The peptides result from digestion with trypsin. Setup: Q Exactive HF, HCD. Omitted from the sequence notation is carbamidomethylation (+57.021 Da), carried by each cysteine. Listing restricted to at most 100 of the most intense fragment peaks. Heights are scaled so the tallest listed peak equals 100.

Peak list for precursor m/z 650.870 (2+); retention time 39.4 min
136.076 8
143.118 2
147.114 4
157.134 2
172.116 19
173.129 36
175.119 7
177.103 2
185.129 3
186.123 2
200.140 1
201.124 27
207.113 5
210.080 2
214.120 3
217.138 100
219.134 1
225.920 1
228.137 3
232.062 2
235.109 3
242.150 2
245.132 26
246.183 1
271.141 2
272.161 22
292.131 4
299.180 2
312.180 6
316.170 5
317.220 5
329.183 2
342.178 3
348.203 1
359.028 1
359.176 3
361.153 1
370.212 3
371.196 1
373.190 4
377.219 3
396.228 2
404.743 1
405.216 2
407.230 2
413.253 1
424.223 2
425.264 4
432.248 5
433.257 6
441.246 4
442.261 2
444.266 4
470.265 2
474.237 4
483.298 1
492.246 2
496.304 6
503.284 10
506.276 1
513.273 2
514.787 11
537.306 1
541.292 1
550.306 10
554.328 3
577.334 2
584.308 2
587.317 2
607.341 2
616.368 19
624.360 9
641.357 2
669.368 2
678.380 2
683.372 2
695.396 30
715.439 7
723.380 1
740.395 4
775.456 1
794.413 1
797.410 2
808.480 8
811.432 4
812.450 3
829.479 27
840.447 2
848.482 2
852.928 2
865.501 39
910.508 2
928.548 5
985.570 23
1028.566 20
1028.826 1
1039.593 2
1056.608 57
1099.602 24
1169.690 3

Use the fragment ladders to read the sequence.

The precursor, m/z 650.870 with charge state 2+, has neutral mass 1299.725 Da.

y series, reading in from the C-terminus, initial value water plus a proton (19.018):
y1 147.114: +128.096 = K
y2 246.183: +99.069 = V
y3 317.220: +71.037 = A
y4 432.248: +115.028 = D
y5 503.284: +71.036 = A
y6 616.368: +113.084 = L/I
y7 715.439: +99.071 = V
y8 829.479: +114.040 = N
y9 928.548: +99.069 = V
y10 985.570: +57.022 = G
y11 1056.608: +71.038 = A
y12 1169.690: +113.082 = L/I
End of the y ladder to MH+: 131.04 = M

b series, read from the N-terminus, beginning at a proton (1.007):
b2 245.132: +244.125 = a gap, perhaps F + P, or L/I + M
b3 316.170: +71.038 = A
b4 373.190: +57.020 = G

matched_peptide = MIAGVNVLADAVK; calculated_mass = 1299.722 Da. The steps do not tell L from I, so the letters chosen there are not shown by the ladders.

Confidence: very strong
Marked peaks: {"147.114": "y1", "246.183": "y2", "317.220": "y3", "432.248": "y4", "503.284": "y5", "616.368": "y6", "715.439": "y7", "829.479": "y8", "928.548": "y9", "985.570": "y10", "1056.608": "y11", "1169.690": "y12", "245.132": "b2", "316.170": "b3", "373.190": "b4", "812.450": "y8-NH3", "217.138": "a2", "157.134": "int(IA-CO)", "185.129": "int(IA)", "186.123": "int(VN-CO)", "214.120": "int(VN)", "228.137": "int(AGV)", "242.150": "int(IAG)", "271.141": "int(GVN)", "342.178": "int(AGVN)", "370.212": "int(GVNV)", "371.196": "int(LADA)"}